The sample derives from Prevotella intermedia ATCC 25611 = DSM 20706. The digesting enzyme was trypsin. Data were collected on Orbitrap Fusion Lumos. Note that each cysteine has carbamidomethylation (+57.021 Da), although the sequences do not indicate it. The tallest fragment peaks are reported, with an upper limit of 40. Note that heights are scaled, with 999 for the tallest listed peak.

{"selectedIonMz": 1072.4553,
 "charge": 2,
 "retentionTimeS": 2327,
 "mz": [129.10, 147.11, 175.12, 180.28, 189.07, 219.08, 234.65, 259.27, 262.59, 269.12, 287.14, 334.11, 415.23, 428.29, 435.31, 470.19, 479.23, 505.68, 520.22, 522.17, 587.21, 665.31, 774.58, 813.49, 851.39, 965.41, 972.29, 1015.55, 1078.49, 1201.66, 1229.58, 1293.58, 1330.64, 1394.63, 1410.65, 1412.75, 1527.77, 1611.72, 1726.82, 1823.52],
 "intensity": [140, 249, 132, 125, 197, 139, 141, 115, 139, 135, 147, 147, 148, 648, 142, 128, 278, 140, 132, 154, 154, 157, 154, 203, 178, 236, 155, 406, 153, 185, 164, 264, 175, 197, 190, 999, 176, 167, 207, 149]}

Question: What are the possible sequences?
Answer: MGM[+15.9949]GEEVTSQIDANWGQM[+15.9949]K
Probability: 90%
Close rivals: M[+15.9949]GMGEEVTSQIDANWGQM[+15.9949]K (5%)
Positional isomers that this scan does not fully resolve.

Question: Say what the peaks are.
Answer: y1-H2O = 129.10; y1 = 147.11; b2 = 189.07; internal M[+15.9949]GE = 334.11; y4-CH4SO = 415.23; y4 = 479.23; b5 = 522.17; b6-CH4SO = 587.21; y5 = 665.31; y8 = 965.41; y9 = 1078.49; y11 = 1293.58; y12-CH4SO = 1330.64; y12 = 1394.63

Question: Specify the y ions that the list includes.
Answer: y1, y4, y5, y8, y9, y11 and y12.